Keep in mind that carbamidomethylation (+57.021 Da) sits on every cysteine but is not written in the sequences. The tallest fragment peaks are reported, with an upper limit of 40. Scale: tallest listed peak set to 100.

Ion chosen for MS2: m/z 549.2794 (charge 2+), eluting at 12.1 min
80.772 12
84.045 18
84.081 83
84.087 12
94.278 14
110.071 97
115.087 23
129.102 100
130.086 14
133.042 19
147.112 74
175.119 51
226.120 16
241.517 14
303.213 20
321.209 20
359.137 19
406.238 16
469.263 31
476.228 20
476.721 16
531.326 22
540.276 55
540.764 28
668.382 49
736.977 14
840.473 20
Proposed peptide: CPTAHIDRK
Match confidence: 99%
Theoretical neutral mass: 1096.5448 Da; Mass error: -0.5 ppm; Matched intensity: 74%; Bonds covered: 7 of 8; Observed mass: 1096.544 Da
Matched peaks: y_1+ 147.112, y_2+ 303.213, y_4+ 531.326, y_5+ 668.382, y_7+ 840.473, y_8++ 469.263, b_3+ 359.137, b_8++ 476.228, y_1-H2O+ 129.102, y_1-NH3+ 130.086, a_1+ 133.042, p-H2O++ 540.276, p-NH3++ 540.764, imm(K-NH3) 84.081, imm(H) 110.071

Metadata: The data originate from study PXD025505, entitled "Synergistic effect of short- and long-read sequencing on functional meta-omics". The digestion used trypsin. Instrument: Q Exactive HF.